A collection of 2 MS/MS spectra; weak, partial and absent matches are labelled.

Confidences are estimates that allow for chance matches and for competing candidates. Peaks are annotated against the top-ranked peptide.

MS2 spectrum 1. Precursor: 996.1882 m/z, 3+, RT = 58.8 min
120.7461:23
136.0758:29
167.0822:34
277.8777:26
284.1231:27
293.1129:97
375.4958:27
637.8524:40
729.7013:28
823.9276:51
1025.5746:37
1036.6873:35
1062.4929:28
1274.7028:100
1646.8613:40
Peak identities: 1274.7028 y11, 293.1129 b2, 823.9276 y15^2, 637.8524 y11^2, 1646.8613 y15, 1025.5746 b9, 136.0758 imm(Y), 284.1231 internal-PEG
Likeliest peptide: YEVPVPLNIPSMPSSTPEGQLYDVLIK [toss-up, 60%]; else other [toss-up, 40%]

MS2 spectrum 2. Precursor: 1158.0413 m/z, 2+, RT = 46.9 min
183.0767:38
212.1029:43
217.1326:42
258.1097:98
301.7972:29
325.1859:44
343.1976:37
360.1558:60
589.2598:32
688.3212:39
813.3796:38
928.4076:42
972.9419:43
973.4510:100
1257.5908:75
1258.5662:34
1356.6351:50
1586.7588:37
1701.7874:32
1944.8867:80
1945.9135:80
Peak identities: 258.1097 b3, 1944.8867 y16, 360.1558 internal-PFD, 1356.6351 y11, 972.9419 y16^2, 928.4076 y7, 183.0767 b2-18, 813.3796 y6, 589.2598 internal-PFDTQ
Likeliest peptide: EAGIPFDTQVTDIDYMEDKK [very likely, 90%]

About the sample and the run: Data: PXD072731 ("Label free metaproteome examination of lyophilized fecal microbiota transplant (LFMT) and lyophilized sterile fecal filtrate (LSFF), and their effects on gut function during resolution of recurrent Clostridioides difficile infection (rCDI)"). Biological source: Homo sapiens. Enzyme: trypsin. For these measurements the instrument was Orbitrap Exploris 480 and fragmentation was done by HCD.